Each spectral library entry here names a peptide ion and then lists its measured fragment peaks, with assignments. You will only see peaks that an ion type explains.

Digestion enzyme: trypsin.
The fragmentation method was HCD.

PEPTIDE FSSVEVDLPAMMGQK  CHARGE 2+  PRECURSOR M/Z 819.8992
762.366:100[y7] 304.131:63[b3-18]
120.081:57[imm F] 990.478:45[y9]
1089.547:33[y10] 1218.594:32[y11]
875.452:29[y8] 159.114:26[internal-SV-28]
463.234:26[y4] 332.195:22[y3]
229.120:21[internal-VE] 217.099:20[b2-18]
594.276:20[y5] 207.114:19[a2]
187.109:17[internal-SV] 235.109:17[b2]
316.151:13[internal-SVE] 147.113:13[y1]
322.142:12[b3] 129.103:11[y1-18]
300.139:11[internal-PAM] 201.124:10[internal-VE-28]
169.098:9[internal-PA] 616.260:9[internal-PAMMGQ]
532.242:9[b5-18] 397.207:8[internal-DLPA]
Confidence in the match: secure, 99%

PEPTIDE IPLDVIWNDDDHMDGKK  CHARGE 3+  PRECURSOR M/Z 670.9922
129.103:100[y1-18] 183.150:67[a2]
147.113:60[y1] 159.092:58[imm W]
326.173:42[internal-PLD] 130.087:40[y1-17]
110.072:40[imm H] 211.145:31[b2]
425.242:27[internal-PLDV] 1174.486:23[y10]
1360.562:23[y11] 328.188:22[internal-LDV]
680.786:15[y11^2] 201.124:14[internal-LD-28]
715.358:14[y6] 215.103:14[internal-DV]
844.377:11[y14^2] 229.120:11[internal-LD]
332.232:11[y3] 187.109:10[internal-DV-28]
737.326:10[y12^2]
Confidence in the match: secure, 99%

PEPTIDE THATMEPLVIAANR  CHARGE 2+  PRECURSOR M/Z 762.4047
239.115:100[b2] 853.529:70[y8]
1285.698:68[y12] 310.152:45[b3]
1214.661:44[y11] 1113.613:24[y10]
982.571:23[y9] 175.120:23[y1]
110.072:22[imm H] 411.200:13[b4]
209.105:12[internal-HA] 211.120:11[a2]
671.283:10[b6] 292.141:9[b3-18]
393.190:8[b4-18] 544.326:7[y5]
524.228:7[b5-18] 1267.694:6[y12-18]
431.239:6[y4] 542.237:5[b5]
711.881:5[y13^2] 653.271:4[b6-18]
Confidence in the match: secure, 99%